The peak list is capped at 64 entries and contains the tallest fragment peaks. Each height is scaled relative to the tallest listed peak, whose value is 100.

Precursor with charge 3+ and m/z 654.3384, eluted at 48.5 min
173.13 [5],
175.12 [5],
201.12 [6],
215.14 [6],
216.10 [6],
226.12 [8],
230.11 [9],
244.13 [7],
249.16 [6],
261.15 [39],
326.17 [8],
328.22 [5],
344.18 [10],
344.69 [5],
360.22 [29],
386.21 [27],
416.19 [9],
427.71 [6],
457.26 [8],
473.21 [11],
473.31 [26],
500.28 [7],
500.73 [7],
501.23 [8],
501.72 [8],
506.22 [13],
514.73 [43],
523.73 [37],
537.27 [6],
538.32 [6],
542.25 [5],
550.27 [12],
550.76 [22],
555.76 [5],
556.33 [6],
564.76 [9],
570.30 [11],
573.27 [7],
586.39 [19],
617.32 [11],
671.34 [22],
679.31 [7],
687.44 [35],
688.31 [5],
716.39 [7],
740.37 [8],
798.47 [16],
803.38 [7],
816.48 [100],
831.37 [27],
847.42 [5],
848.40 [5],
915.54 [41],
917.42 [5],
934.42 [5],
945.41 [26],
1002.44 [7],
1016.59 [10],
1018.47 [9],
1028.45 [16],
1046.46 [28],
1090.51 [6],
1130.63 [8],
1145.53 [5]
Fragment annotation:
y2: 261.15
y3: 360.22
y4: 473.31
y5: 586.39
y6: 687.44
y7: 816.48
y8: 915.54
y9: 1016.59
y10: 1130.63
b2: 230.11
b3: 386.21
b5: 570.30
b6: 671.34
b7: 831.37
b7^2: 416.19
b8: 945.41
b8^2: 473.21
b9: 1046.46
b9^2: 523.73
b10: 1145.53
b10^2: 573.27
b12^2: 688.31
y2-17: 244.13
y7-18: 798.47
b9-18: 1028.45
b9-18^2: 514.73
b12-18^2: 679.31
a7: 803.38
a8: 917.42
a9: 1018.47
internal TV-28: 173.13
internal TV: 201.12
internal TL: 215.14
internal NT: 216.10
internal ETL-18: 326.17
internal TLL: 328.22
internal ETL: 344.18
internal ETLL: 457.26
Top candidate: TQRPSTC[Carbamidomethyl]NTVETLLVNK [0.99]
Modified residues: carbamidomethylation on C7; Calculated mass: 1960.0048 Da; Mass error: -5.8 ppm; Measured neutral mass: 1959.993 Da; Residues whose order the peaks leave open: T1-Q2, P4-S5, N16-K17

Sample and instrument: Digestion enzyme: trypsin. Setup: Orbitrap Fusion Lumos, HCD.